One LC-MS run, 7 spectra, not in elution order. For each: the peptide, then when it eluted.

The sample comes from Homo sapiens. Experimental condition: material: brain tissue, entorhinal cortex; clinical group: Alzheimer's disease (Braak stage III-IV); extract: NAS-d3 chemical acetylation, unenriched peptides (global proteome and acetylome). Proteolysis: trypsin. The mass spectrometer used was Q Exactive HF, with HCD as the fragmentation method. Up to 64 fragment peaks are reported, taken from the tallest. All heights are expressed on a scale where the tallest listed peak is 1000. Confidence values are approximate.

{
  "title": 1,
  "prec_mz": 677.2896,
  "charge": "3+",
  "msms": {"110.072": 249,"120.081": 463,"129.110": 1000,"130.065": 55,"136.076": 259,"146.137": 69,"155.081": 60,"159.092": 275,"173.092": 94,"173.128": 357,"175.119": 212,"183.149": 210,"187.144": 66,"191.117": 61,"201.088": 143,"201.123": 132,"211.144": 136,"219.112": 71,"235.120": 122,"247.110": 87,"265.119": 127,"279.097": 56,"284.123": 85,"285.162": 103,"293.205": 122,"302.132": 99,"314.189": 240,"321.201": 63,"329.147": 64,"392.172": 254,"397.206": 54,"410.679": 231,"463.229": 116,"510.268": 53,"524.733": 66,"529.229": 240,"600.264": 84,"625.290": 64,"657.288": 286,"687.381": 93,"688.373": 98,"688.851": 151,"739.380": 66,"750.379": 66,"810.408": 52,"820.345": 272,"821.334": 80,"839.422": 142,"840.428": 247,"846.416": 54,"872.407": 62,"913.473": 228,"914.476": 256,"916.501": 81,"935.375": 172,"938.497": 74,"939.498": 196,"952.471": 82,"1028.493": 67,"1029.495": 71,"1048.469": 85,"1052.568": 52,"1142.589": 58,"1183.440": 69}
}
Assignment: C(+57.02)KFAEWC(+57.02)LDYGAHGC(+57.02)R - 0.99
Identified fragments: 175.119 y1 | 392.172 y3 | 529.229 y4 | 265.119 y4(2+) | 600.264 y5 | 657.288 y6 | 329.147 y6(2+) | 820.345 y7 | 410.679 y7(2+) | 935.375 y8 | 1048.469 y9 | 524.733 y9(2+) | 110.072 imm H | 120.081 imm F | 136.076 imm Y | 159.092 imm W
RT: 112.8 min

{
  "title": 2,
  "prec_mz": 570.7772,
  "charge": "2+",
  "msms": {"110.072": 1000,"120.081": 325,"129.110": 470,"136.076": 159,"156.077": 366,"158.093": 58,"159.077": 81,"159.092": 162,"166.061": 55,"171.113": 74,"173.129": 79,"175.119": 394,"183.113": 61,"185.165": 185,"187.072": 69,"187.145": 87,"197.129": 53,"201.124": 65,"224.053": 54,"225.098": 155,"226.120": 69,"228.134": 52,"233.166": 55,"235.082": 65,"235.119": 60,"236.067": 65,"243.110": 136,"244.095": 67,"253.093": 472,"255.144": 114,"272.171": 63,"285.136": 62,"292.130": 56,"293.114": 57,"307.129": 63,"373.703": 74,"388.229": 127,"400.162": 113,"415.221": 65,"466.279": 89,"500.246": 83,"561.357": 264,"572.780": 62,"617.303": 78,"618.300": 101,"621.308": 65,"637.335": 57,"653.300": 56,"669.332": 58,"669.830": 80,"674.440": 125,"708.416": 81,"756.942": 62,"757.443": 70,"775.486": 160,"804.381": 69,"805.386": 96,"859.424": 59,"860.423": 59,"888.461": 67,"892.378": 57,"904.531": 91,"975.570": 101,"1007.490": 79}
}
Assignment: DHFQLGSLSH - 0.99
Identified fragments: 156.077 y1 | 243.110 y2 | 500.246 y5 | 888.461 y8 | 253.093 b2 | 400.162 b3 | 235.082 b2-H2O | 225.098 a2 | 110.072 imm H | 120.081 imm F
RT: 72.2 min

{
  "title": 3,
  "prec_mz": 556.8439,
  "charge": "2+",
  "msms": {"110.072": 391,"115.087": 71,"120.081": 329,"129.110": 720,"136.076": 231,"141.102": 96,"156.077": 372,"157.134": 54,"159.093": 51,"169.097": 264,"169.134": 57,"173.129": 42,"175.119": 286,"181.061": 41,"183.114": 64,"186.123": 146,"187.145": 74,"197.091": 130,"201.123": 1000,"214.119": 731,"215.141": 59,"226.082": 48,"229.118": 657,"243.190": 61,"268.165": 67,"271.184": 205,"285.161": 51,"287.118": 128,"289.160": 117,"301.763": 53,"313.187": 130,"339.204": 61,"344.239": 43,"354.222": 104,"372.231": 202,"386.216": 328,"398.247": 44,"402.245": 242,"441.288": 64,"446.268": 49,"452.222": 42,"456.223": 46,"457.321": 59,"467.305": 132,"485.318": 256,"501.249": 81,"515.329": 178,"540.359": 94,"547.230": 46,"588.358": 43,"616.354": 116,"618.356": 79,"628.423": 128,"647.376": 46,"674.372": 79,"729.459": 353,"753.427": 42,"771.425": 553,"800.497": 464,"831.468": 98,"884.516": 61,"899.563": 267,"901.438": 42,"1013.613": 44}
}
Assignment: VNVATLLLNR - 0.99
Identified fragments: 175.119 y1 | 289.160 y2 | 402.245 y3 | 515.329 y4 | 729.459 y6 | 800.497 y7 | 899.563 y8 | 1013.613 y9 | 214.119 b2 | 313.187 b3 | 441.288 y8-H2O(2+) | 197.091 b2-NH3 | 186.123 a2
RT: 113.4 min

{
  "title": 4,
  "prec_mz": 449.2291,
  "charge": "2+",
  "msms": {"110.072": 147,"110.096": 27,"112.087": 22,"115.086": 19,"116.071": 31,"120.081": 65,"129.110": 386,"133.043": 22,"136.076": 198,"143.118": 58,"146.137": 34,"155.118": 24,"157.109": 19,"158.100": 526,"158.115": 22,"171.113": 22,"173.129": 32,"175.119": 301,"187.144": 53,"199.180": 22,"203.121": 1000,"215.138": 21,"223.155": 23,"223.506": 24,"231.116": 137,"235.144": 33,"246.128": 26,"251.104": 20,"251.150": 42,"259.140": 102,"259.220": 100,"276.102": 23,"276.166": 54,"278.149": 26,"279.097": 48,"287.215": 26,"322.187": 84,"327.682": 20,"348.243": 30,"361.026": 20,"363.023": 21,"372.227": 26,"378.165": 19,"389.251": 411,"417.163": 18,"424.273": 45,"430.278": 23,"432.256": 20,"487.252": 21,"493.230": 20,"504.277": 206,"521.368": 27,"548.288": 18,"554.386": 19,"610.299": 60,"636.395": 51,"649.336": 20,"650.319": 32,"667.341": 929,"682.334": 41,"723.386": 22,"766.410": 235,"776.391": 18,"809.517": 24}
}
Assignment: MVYDITR - 0.99
Identified fragments: 175.119 y1 | 276.166 y2 | 389.251 y3 | 504.277 y4 | 667.341 y5 | 766.410 y6 | 231.116 b2 | 157.109 y1-H2O | 259.140 y2-NH3 | 372.227 y3-NH3 | 487.252 y4-NH3 | 649.336 y5-H2O | 650.319 y5-NH3 | 203.121 a2 | 187.144 int(IT-CO) | 215.138 int(IT) | 251.104 int(YD-CO) | 279.097 int(YD) | 378.165 int(VYD) | 493.230 int(YDIT) | 112.087 imm R-NH3 | 136.076 imm Y
RT: 62.9 min

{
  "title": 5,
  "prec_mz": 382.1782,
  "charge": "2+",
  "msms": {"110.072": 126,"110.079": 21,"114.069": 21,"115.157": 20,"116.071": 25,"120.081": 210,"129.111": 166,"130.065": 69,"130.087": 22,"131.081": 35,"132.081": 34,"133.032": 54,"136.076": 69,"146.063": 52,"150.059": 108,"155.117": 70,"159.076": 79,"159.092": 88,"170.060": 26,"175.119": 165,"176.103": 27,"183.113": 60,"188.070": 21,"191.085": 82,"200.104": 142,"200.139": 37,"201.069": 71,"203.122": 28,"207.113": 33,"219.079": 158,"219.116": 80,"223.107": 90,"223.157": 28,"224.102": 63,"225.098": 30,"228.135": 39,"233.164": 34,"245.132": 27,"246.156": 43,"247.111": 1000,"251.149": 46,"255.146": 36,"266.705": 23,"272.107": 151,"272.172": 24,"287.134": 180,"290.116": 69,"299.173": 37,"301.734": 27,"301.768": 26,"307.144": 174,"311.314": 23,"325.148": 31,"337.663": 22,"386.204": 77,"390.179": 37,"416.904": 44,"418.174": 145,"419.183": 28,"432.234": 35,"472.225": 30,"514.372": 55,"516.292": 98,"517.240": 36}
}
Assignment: MSAQVPM - 0.90
Identified fragments: 150.059 y1 | 247.111 y2 | 219.079 b2 | 290.116 b3 | 418.174 b4 | 517.240 b5 | 201.069 b2-H2O | 272.107 b3-H2O | 191.085 a2 | 390.179 a4 | 287.134 int(SAQ) | 299.173 int(AQV) | 386.204 int(SAQV)
RT: 74.4 min

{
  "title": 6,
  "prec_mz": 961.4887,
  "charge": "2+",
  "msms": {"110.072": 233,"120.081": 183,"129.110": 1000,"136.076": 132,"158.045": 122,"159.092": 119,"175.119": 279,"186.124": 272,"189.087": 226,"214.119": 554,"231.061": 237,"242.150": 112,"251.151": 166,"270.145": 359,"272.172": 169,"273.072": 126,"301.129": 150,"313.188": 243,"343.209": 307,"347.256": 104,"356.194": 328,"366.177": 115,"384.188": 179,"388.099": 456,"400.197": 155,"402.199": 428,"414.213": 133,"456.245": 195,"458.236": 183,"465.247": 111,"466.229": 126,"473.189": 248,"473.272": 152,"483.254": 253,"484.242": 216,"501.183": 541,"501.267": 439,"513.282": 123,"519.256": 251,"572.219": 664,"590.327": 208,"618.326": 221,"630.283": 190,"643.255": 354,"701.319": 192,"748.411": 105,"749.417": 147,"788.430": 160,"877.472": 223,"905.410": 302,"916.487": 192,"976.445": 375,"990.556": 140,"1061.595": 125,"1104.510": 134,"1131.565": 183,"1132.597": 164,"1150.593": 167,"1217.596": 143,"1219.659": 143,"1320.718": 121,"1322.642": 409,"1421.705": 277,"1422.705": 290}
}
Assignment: TSVNVVGDSFGAGIVYHLS - 0.99
Identified fragments: 356.194 y3 | 519.256 y4 | 618.326 y5 | 788.430 y7 | 916.487 y9 | 1150.593 y11 | 1322.642 y13 | 1421.705 y14 | 189.087 b2 | 402.199 b4 | 501.267 b5 | 270.145 b3-H2O | 384.188 b4-H2O | 483.254 b5-H2O | 484.242 b5-NH3 | 473.272 a5 | 242.150 int(AGI) | 313.188 int(VNV) | 400.197 int(VYH) | 414.213 int(YHL) | 513.282 int(IVYH) | 110.072 imm H | 120.081 imm F | 136.076 imm Y | 1422.705 y14 isotope
RT: 128.6 min

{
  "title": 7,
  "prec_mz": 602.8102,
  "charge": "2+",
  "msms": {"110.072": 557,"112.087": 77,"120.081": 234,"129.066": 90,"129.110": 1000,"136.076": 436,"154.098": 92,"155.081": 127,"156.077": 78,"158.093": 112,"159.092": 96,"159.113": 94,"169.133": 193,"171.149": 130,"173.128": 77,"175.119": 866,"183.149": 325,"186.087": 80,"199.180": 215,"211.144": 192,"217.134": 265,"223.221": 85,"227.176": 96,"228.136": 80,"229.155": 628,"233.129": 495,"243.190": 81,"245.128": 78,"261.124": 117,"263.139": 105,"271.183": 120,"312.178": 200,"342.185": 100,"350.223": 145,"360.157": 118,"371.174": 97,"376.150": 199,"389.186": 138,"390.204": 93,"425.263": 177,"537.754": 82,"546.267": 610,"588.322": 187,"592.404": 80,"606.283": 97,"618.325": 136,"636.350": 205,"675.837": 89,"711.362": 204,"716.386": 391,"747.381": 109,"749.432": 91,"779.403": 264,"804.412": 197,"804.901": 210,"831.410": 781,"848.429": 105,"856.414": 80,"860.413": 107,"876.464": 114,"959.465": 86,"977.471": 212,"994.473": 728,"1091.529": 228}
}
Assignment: LPYDQYLHR - 0.99
Identified fragments: 175.119 y1 | 312.178 y2 | 425.263 y3 | 588.322 y4 | 716.386 y5 | 831.410 y6 | 994.473 y7 | 1091.529 y8 | 546.267 y8(2+) | 211.144 b2 | 158.093 y1-NH3 | 537.754 y8-NH3(2+) | 183.149 a2 | 233.129 int(PY-CO) | 261.124 int(PY) | 376.150 int(PYD) | 110.072 imm H | 112.087 imm R-NH3 | 136.076 imm Y
RT: 92.5 min